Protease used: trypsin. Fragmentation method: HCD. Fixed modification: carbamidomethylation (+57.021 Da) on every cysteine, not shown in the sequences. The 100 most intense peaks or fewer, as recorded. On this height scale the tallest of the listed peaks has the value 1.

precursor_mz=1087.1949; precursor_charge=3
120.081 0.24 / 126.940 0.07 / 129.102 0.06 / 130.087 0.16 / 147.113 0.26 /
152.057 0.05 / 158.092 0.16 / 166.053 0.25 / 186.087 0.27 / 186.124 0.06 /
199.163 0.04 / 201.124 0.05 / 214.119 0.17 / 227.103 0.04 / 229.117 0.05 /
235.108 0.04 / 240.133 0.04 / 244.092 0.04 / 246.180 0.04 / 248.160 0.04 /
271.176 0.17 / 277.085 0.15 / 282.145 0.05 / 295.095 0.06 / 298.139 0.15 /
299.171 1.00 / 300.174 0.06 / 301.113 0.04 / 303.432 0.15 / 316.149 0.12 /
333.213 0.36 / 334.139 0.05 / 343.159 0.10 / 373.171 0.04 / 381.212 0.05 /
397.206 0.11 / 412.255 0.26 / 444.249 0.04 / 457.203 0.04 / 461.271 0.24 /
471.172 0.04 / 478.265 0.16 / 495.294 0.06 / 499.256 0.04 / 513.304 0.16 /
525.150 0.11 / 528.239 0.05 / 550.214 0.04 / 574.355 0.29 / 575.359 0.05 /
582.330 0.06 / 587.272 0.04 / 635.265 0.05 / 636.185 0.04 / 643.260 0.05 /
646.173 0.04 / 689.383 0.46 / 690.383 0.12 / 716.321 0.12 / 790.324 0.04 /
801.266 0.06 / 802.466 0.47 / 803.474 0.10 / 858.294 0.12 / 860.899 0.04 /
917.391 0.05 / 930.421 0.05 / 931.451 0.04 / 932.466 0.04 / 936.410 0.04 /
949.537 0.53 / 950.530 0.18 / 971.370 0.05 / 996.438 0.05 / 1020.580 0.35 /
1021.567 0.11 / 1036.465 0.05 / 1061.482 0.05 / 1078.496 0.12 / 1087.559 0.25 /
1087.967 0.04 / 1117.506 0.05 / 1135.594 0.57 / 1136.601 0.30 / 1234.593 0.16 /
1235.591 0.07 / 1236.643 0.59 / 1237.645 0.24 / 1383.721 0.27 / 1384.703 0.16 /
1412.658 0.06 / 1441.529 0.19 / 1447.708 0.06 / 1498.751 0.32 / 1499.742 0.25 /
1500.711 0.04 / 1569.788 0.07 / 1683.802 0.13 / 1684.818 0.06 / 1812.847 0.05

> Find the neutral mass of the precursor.
From (m/z − 1.00728) × 3 we get 3258.563 Da.

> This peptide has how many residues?
The peptide has 30 residues.

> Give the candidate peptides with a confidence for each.
NALLTSSDFEGVNVENADFTDAFLDIQSVK
How sure: 0.99

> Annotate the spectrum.
120.081 -> imm(F), 129.102 -> y1-H2O+, 130.087 -> y1-NH3+, 147.113 -> y1+, 158.092 -> a2+, 186.087 -> b2+, 186.124 -> internal-VN-CO, 201.124 -> internal-VE-CO, 214.119 -> internal-VN, 229.117 -> internal-VE, 244.092 -> internal-EN, 246.180 -> y2+, 271.176 -> a3+, 282.145 -> b3-NH3+, 299.171 -> b3+, 300.174 -> b3+ iso1, 301.113 -> internal-NAD, 333.213 -> y3+, 334.139 -> internal-FEG, 343.159 -> internal-NVE, 412.255 -> b4+, 444.249 -> y4-NH3+, 457.203 -> internal-NVEN, 461.271 -> y4+, 495.294 -> b5-H2O+, 513.304 -> b5+, 574.355 -> y5+, 575.359 -> y5+ iso1, 582.330 -> b6-H2O+, 689.383 -> y6+, 690.383 -> y6+ iso1, 802.466 -> y7+, 803.474 -> y7+ iso1, 931.451 -> b9-H2O+, 949.537 -> y8+, 1020.580 -> y9+, 1061.482 -> b10-NH3+, 1078.496 -> b10+, 1117.506 -> b11-H2O+, 1135.594 -> y10+, 1136.601 -> y10+ iso1, 1234.593 -> b12+, 1235.591 -> b12+ iso1, 1236.643 -> y11+, 1237.645 -> y11+ iso1, 1383.721 -> y12+, 1447.708 -> b14+, 1498.751 -> y13+, 1499.742 -> y13+ iso1, 1569.788 -> y14+, 1683.802 -> y15+, 1684.818 -> y15+ iso1, 1812.847 -> y16+

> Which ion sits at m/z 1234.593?
That peak, m/z 1234.593, is b12+: the first 12 residues (NALLTSSDFEGV), charge 1+.

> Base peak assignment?
The signal at m/z 299.171 corresponds to b3+, namely the first 3 residues (NAL), charge 1+.

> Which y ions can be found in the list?
y1, y2, y3, y4, y5, y6, y7, y8, y9, y10, y11, y12, y13, y14, y15 and y16.

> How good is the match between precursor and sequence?
Since the calculated m/z is 1087.1929, the error works out to +1.9 ppm.